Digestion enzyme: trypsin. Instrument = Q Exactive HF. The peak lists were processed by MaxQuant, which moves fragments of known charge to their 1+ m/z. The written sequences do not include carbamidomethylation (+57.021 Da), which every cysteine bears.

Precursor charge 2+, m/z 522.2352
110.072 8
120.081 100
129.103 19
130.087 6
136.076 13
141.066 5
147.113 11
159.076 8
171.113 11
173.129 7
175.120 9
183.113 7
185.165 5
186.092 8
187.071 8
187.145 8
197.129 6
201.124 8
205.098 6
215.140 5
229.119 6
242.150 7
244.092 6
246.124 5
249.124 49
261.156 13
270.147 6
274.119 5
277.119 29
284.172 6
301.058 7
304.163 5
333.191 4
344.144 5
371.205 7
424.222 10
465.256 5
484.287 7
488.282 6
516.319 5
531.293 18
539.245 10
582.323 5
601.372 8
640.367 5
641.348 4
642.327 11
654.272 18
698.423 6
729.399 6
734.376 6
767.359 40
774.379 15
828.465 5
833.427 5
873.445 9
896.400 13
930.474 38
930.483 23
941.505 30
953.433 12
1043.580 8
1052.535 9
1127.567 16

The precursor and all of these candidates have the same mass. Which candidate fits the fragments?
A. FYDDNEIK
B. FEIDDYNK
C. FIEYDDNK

B fits best. b and y ions matched: 2 for A, 8 for B and 4 for C.

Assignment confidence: 0.99
Annotation:
  147.11 y_1
  261.16 y_2
  424.22 y_3
  539.25 y_4
  654.27 y_5
  767.36 y_6
  896.40 y_7
  277.12 b_2
  129.10 y_1-H2O
  130.09 y_1-NH3
  249.12 a_2
  201.12 int(ID-CO)
  229.12 int(ID)
  344.14 int(IDD)
  120.08 imm. F
  136.08 imm. Y